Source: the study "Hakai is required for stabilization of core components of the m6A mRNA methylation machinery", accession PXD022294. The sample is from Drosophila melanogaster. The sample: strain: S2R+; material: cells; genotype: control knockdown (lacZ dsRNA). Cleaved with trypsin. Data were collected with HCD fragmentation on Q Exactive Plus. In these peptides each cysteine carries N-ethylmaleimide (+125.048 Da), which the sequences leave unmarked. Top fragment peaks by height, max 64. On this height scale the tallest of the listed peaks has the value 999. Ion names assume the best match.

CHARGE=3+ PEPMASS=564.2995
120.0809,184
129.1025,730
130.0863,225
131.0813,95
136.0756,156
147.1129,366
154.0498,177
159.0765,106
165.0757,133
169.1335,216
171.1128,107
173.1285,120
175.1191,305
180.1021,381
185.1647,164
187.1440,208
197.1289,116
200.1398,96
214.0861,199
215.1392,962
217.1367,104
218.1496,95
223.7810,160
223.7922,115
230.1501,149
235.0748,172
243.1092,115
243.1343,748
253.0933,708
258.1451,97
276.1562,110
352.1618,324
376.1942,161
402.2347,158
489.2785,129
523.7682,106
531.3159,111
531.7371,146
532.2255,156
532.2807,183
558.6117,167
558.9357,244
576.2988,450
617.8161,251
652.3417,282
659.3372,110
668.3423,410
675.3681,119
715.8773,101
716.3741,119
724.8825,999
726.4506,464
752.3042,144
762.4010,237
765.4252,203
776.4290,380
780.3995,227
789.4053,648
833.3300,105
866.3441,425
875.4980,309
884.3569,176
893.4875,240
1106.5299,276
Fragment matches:
- y13(2+), 724.8825
- a2, 215.1392
- b2, 243.1343
- y1-H2O, 129.1025
- y14(2+), 789.4053
- y5, 576.2988
- y12(2+), 668.3423
- y1, 147.1129
- y10, 1106.5299
- y11(2+), 617.8161
- y7, 762.4010
- y14-H2O(2+), 780.3995
- y1-NH3, 130.0863
- y13-NH3(2+), 716.3741
- y6, 675.3681
- y2, 276.1562
- y12-H2O(2+), 659.3372
- y13-H2O(2+), 715.8773
- y2-H2O, 258.1451
Call: IELTKSEQSVTAQEK (prob. 99%)
PTMs: none
Precursor error: -1.1 ppm
Explained intensity: 44%
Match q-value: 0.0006
Neutral mass: 1689.877 Da
Order taken from the database: S6-Q8, T11-Q13